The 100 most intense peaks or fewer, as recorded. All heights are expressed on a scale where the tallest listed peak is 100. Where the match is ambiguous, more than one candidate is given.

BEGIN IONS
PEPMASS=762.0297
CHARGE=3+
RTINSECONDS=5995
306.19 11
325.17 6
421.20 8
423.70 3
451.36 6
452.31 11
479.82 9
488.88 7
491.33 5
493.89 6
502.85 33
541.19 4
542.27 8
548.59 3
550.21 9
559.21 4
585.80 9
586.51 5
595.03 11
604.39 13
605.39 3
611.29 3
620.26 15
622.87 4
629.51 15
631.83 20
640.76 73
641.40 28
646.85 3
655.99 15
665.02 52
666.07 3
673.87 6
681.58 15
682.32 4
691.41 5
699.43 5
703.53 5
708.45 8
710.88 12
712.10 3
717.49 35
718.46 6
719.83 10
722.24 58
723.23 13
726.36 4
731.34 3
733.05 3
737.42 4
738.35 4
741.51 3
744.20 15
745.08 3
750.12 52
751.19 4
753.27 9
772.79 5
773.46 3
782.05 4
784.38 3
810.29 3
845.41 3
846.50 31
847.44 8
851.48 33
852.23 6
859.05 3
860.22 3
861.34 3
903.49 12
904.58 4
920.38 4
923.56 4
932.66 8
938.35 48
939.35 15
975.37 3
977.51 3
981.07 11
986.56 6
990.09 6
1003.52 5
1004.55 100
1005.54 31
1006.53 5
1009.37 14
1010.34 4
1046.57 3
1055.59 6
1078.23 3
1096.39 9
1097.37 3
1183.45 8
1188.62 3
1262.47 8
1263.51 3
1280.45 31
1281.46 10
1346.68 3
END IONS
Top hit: (tmtpro)-WLLEGTPSSASEGDEDMR (99%)
PTMs: a TMTpro tag on the N-terminus | Formula: C90[13C]7H151N23[15N]2O36S | Monoisotopic mass: 2283.0650 Da | Precursor error: +1.0 ppm | Matched intensity: 70% | Bond coverage: 16 of 17 | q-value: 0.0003 | Protein match: Paralemmin-1 (Palm, Q920Q0) | Observed mass: 2283.067 Da
Ions assigned: y2 +MR at 306.19, y3 +D at 421.20, y4 +E at 550.21, y6 +GD at 722.24, y7 +E at 851.48, y8 +S at 938.35, y9 +A at 1009.37, y10 +S at 1096.39, y11 +S at 1183.45, y12 +P at 1280.45, y12^2 at 640.76, y13^2 +T at 691.41, y14^2 +G at 719.83, y15^2 +E at 784.38, b1 +(tmtpro)-W at 491.33, b2 +L at 604.39, b4 +LE at 846.50, b5 +G at 903.49, b5^2 at 452.31, b6 +T at 1004.55, b6^2 at 502.85, b8 +PS at 1188.62, b8^2 at 595.03, b10 +SA at 1346.68, b10^2 at 673.87, b15^2 at 932.66, b17^2 +DM at 1055.59, y12-H2O at 1262.47, y12-H2O^2 at 631.83, y14-H2O^2 at 710.88, b3-H2O at 699.43, b6-H2O at 986.56, b9-H2O^2 at 629.51, b10-H2O^2 at 665.02, b11-H2O^2 at 708.45, b16-H2O^2 at 981.07, b11^2 or b3 at 717.49, b2 iso1 at 605.39, y6 iso1 at 723.23, b4 iso1 at 847.44, b5 iso1 at 904.58, y8 iso1 at 939.35, b6 iso1 at 1005.54, y9 iso1 at 1010.34, y10 iso1 at 1097.37, y12 iso1 at 1281.46

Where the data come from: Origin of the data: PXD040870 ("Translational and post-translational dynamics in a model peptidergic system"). Sampled organism(s): Rattus norvegicus. Sample conditions: strain: Sprague Dawley; material: supraoptic nucleus (neuronal cell bodies); group: treatments mixed within TMT plex: control and 48 h water deprivation; fraction: 13. Peptides were generated by digestion with trypsin. Measured on Orbitrap Fusion Lumos (CID). The fragment scans are low resolution (about ±0.5 m/z).